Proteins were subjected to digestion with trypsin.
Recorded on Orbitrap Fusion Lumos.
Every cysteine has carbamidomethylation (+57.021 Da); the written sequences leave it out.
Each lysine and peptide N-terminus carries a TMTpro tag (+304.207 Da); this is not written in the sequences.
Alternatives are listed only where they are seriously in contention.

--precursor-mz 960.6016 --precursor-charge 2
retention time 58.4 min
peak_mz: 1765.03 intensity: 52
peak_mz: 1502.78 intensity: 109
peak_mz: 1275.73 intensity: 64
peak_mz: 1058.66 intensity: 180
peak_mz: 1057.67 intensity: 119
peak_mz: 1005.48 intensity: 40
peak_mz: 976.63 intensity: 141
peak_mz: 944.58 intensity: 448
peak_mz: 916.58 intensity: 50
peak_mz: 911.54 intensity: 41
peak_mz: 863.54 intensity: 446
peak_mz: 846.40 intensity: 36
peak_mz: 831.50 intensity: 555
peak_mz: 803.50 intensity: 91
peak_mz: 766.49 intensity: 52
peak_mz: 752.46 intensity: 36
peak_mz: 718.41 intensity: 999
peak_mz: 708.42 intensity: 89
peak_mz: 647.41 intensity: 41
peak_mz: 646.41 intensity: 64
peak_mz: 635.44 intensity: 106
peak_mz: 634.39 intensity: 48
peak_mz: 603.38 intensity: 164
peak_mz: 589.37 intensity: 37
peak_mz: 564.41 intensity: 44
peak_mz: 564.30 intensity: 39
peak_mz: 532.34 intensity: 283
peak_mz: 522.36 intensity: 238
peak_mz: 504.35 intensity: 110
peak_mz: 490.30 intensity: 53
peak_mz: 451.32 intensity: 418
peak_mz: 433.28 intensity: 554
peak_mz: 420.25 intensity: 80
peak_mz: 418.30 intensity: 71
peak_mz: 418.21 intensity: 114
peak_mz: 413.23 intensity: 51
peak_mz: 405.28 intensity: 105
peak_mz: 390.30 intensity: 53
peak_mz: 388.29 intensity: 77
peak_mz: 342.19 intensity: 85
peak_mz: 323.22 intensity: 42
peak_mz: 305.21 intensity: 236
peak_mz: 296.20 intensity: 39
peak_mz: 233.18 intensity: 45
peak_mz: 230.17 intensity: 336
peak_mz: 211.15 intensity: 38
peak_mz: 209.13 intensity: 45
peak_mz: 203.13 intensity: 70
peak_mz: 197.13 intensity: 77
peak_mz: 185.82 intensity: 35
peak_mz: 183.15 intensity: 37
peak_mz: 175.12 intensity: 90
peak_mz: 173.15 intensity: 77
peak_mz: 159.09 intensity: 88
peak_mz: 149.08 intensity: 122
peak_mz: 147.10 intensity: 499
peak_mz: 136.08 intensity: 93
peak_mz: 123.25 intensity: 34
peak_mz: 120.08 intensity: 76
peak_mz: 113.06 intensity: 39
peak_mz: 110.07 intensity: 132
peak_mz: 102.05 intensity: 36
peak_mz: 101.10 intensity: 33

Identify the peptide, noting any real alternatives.
1. QVADIILPMLAK [very strong, 99%]

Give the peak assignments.
int. LP-CO 183.15; int. LP 211.15; whole tag 305.21; int. LPM 342.19; a1 405.28; b1 433.28; y1 451.32; a2 504.35; y2 522.36; b2 532.34; b3 603.38; y3 635.44; b4 718.41; y4 766.49; a5 803.50; b5 831.50; y5 863.54; a6 916.58; b6 944.58; y6 976.63; b7 1057.67